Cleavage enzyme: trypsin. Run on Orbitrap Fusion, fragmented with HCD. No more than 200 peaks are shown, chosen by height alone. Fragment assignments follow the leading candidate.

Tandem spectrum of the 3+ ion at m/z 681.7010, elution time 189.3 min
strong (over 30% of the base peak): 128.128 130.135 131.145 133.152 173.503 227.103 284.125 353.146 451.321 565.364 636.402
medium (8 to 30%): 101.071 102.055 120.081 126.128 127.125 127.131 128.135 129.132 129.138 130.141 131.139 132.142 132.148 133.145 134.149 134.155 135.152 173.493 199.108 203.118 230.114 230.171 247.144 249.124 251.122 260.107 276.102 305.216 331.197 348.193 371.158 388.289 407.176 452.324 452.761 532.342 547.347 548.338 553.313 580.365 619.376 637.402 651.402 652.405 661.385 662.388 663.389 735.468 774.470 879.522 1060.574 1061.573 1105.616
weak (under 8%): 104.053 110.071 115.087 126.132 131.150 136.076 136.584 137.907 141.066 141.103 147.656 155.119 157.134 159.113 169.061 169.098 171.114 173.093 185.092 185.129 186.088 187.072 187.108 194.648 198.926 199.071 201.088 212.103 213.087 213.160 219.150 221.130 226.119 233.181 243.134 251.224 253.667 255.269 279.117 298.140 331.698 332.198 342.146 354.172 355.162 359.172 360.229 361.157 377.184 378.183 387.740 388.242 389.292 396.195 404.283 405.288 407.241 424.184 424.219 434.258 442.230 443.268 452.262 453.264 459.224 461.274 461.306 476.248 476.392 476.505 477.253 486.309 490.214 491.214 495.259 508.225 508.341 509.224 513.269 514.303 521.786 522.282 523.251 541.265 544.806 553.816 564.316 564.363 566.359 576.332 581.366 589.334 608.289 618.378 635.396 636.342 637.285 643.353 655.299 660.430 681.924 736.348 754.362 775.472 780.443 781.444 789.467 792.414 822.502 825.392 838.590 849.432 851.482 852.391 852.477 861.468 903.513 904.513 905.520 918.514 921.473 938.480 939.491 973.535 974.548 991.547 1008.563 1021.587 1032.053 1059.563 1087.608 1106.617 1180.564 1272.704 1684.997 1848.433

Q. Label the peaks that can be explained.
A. 451.321 y1+ +K(tmtpro), 565.364 y2+ +N, 636.402 y3+ +A, 735.468 y4+ +V, 822.502 y5+ +S, 879.522 y6+ +G, 1008.563 y7+ +E, 1105.616 y8+ +P, 553.313 y8++, 279.117 b2+ +FM, 407.176 b3+ +Q, 508.225 b4+ +T, 655.299 b5+ +F, 754.362 b6+ +V, 938.480 b8+ +LA, 548.338 y2-NH3+, 619.376 y3-NH3+, 991.547 y7-NH3+, 1087.608 y8-H2O+, 544.806 y8-NH3++, 1272.704 y10-NH3+, 490.214 b4-H2O+, 637.285 b5-H2O+, 736.348 b6-H2O+, 849.432 b7-H2O+, 251.122 a2+, 284.125 internal PEG, 298.140 internal APE, 348.193 internal TFV, 355.162 internal APEG, 359.172 internal QTF-H2O, 360.229 internal FVL, 361.157 internal MQT, 371.158 internal PEGS, 377.184 internal QTF, 461.274 internal TFVL, 476.248 internal QTFV, 541.265 internal PEGSVA, 101.071 imm(Q), 102.055 imm(E), 104.053 imm(M), 120.081 imm(F), 305.216 intact tag, 126.128 tag reporter, 126.132 tag reporter, 127.125 tag reporter, 127.131 tag reporter, 128.128 tag reporter, 128.135 tag reporter, 129.132 tag reporter, 129.138 tag reporter, 130.135 tag reporter, 130.141 tag reporter, 131.139 tag reporter, 131.145 tag reporter, 131.150 tag reporter, 132.142 tag reporter, 132.148 tag reporter, 133.145 tag reporter, 133.152 tag reporter, 134.149 tag reporter, 134.155 tag reporter, 135.152 tag reporter, 452.324 y1+ 13C, 491.214 b4-H2O+ 13C, 553.816 y8++ 13C, 637.402 y3+ 13C, 939.491 b8+ 13C, 1106.617 y8+ 13C

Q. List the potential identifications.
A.
* FMQTFVLAPEGSVANK(tmtpro), confident

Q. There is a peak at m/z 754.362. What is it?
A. Assignment for m/z 754.362: b6+, i.e. the first 6 residues (FMQTFV), charge 1+.